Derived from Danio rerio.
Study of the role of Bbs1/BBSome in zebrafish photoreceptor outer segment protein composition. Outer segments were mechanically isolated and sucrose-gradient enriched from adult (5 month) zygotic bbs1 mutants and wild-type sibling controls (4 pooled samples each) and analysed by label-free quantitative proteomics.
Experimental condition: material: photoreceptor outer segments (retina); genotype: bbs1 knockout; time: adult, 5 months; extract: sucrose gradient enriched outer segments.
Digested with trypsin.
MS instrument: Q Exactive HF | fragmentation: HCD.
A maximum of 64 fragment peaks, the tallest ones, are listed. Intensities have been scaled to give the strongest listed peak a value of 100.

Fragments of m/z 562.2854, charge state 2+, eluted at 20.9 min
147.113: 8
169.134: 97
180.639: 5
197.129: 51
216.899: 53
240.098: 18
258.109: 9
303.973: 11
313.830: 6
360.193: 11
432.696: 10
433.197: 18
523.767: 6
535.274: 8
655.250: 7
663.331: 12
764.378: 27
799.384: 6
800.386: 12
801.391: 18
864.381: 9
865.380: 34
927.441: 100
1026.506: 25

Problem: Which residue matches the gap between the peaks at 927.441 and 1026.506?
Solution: Peak-to-peak difference 99.065; matches valine (V), residue mass 99.068.

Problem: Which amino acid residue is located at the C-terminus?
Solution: K = lysine.

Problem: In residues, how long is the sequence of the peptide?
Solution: It has 10 residues.

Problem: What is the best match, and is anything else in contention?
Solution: PVYTQTDTAK, 99%

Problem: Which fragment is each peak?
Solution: 927.441 = y8; 169.134 = a2; 197.129 = b2; 764.378 = y7; 1026.506 = y9; 663.331 = y6; 360.193 = b3; 535.274 = y5; 147.113 = y1

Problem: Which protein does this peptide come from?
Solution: Methylmalonyl-CoA mutase, mitochondrial (mmut, A5D6S3), residues 78 to 87.

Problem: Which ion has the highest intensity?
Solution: The annotation at m/z 927.441 is y8, which stands for the last 8 residues (YTQTDTAK), charge 1+.